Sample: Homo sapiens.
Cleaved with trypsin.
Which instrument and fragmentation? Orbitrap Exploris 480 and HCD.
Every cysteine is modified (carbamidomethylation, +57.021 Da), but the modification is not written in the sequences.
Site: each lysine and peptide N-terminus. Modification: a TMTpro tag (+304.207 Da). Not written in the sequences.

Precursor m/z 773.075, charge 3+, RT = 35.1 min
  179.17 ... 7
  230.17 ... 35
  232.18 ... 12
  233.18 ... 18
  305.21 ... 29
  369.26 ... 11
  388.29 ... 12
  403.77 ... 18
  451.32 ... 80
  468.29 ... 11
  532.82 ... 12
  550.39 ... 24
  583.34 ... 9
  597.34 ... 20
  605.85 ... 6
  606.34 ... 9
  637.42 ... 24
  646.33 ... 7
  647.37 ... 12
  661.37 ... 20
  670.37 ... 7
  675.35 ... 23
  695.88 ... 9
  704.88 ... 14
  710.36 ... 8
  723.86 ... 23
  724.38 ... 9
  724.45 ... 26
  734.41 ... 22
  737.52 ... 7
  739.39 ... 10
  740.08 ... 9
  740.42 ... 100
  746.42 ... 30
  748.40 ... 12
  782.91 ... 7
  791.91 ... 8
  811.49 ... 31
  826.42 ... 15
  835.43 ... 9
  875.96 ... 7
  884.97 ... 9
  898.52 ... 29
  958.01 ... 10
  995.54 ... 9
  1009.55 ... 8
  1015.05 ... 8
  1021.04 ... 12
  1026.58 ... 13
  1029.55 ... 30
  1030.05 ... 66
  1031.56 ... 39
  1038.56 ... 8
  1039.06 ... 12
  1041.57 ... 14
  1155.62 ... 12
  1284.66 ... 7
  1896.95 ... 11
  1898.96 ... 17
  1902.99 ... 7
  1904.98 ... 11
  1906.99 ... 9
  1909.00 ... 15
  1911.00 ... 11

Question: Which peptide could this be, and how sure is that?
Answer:
* KS(+79.97)EEEQSSSSVK (high, 99%)

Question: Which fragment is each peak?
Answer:
- 305.21: intact tag
- 369.26: b_1^2
- 403.77: b_2-H3PO4^2
- 451.32: y_1
- 468.29: b_3-H3PO4^2
- 532.82: b_4-H3PO4^2
- 550.39: y_2
- 597.34: b_5-H3PO4^2
- 637.42: y_3
- 646.33: b_5^2
- 661.37: b_6-H3PO4^2
- 704.88: b_7-H3PO4^2
- 710.36: b_6^2
- 724.45: y_4
- 737.52: b_1
- 740.42: prec-H3PO4^3
- 748.40: b_8-H3PO4^2
- 791.91: b_9-H3PO4^2
- 811.49: y_5
- 835.43: b_10-H3PO4^2
- 884.97: b_11-H3PO4^2
- 898.52: y_6
- 1009.55: y_7-NH3
- 1026.58: y_7
- 1155.62: y_8
- 1284.66: y_9

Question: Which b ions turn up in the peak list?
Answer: b1, b5 and b6.

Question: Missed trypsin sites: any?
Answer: 1 skipped, after K1.